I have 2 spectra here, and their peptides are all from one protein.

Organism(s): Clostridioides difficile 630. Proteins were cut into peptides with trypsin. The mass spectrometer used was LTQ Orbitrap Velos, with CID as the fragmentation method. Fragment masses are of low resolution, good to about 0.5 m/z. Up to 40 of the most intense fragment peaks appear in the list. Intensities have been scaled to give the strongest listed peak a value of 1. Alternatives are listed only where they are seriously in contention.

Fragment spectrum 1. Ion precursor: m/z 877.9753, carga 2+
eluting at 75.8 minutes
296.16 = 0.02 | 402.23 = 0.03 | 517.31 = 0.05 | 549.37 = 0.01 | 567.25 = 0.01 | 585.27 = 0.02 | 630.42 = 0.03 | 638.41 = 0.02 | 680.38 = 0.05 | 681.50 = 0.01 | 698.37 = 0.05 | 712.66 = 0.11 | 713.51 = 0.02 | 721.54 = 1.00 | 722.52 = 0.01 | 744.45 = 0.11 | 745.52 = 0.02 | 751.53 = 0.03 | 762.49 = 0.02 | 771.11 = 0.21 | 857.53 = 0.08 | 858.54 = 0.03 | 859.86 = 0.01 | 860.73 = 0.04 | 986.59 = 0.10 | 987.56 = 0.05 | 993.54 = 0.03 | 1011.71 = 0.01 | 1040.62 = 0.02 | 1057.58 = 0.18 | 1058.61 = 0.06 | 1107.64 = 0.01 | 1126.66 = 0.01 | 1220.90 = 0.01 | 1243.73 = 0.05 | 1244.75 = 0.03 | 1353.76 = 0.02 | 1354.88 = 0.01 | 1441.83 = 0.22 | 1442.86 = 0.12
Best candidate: ITVPTWAEINLDNLR
ID confidence: confident, 99%
Matched peaks:
296.16 = 0.02 = n/a | 402.23 = 0.03 = y_3 | 517.31 = 0.05 = y_4 | 549.37 = 0.01 = n/a | 567.25 = 0.01 = n/a | 585.27 = 0.02 = n/a | 630.42 = 0.03 = y_5 | 638.41 = 0.02 = n/a | 680.38 = 0.05 = b_6-H2O | 681.50 = 0.01 = b_6-H2O isotope | 698.37 = 0.05 = b_6 | 712.66 = 0.11 = y_12-H2O++ | 713.51 = 0.02 = n/a | 721.54 = 1.00 = y_12++ | 722.52 = 0.01 = n/a | 744.45 = 0.11 = y_6 | 745.52 = 0.02 = y_6 isotope | 751.53 = 0.03 = b_7-H2O | 762.49 = 0.02 = n/a | 771.11 = 0.21 = y_13++ | 857.53 = 0.08 = y_7 | 858.54 = 0.03 = y_7 isotope | 859.86 = 0.01 = n/a | 860.73 = 0.04 = n/a | 986.59 = 0.10 = y_8 | 987.56 = 0.05 = y_8 isotope | 993.54 = 0.03 = b_9-H2O | 1011.71 = 0.01 = n/a | 1040.62 = 0.02 = n/a | 1057.58 = 0.18 = y_9 | 1058.61 = 0.06 = y_9 isotope | 1107.64 = 0.01 = b_10-H2O | 1126.66 = 0.01 = n/a | 1220.90 = 0.01 = n/a | 1243.73 = 0.05 = y_10 | 1244.75 = 0.03 = y_10 isotope | 1353.76 = 0.02 = b_12 | 1354.88 = 0.01 = b_12 isotope | 1441.83 = 0.22 = y_12 | 1442.86 = 0.12 = y_12 isotope

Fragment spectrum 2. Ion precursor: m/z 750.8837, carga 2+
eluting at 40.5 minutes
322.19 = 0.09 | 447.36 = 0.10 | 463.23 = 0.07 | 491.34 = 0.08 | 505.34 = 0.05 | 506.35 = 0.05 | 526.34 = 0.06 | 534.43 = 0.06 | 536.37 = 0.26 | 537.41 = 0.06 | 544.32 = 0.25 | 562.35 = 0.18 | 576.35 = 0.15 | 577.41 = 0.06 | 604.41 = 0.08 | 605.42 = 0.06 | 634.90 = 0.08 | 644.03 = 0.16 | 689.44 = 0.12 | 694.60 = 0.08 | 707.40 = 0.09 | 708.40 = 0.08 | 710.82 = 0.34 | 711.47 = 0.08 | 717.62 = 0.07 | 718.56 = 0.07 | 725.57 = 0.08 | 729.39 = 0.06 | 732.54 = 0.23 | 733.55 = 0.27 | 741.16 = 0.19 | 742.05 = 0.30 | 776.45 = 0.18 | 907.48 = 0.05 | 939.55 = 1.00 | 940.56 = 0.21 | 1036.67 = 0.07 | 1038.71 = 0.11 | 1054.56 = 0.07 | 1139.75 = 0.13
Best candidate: ITM[Oxidation]TVYSLETAQK
ID confidence: confident, 99%
Matched peaks:
322.19 = 0.09 = n/a | 447.36 = 0.10 = y_4 | 463.23 = 0.07 = b_4 | 491.34 = 0.08 = n/a | 505.34 = 0.05 = n/a | 506.35 = 0.05 = n/a | 526.34 = 0.06 = n/a | 534.43 = 0.06 = a_5 | 536.37 = 0.26 = n/a | 537.41 = 0.06 = n/a | 544.32 = 0.25 = b_5-H2O | 562.35 = 0.18 = b_5 | 576.35 = 0.15 = y_5 | 577.41 = 0.06 = y_5 isotope | 604.41 = 0.08 = n/a | 605.42 = 0.06 = n/a | 634.90 = 0.08 = y_11-H2O++ | 644.03 = 0.16 = y_11++ | 689.44 = 0.12 = y_6 | 694.60 = 0.08 = y_12++ | 707.40 = 0.09 = b_6-H2O | 708.40 = 0.08 = n/a | 710.82 = 0.34 = n/a | 711.47 = 0.08 = n/a | 717.62 = 0.07 = n/a | 718.56 = 0.07 = n/a | 725.57 = 0.08 = b_6 | 729.39 = 0.06 = n/a | 732.54 = 0.23 = n/a | 733.55 = 0.27 = n/a | 741.16 = 0.19 = n/a | 742.05 = 0.30 = parent-H2O++ | 776.45 = 0.18 = y_7 | 907.48 = 0.05 = b_8-H2O | 939.55 = 1.00 = y_8 | 940.56 = 0.21 = y_8 isotope | 1036.67 = 0.07 = b_9-H2O | 1038.71 = 0.11 = y_9 | 1054.56 = 0.07 = b_9 | 1139.75 = 0.13 = y_10

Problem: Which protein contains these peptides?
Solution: Alanine racemase (alr2, Q180W0).

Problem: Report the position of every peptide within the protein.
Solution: ITVPTWAEINLDNLR (4-18), ITMTVYSLETAQK (101-113).

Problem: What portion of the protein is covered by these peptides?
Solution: 7%, that is 28 of 385 residues.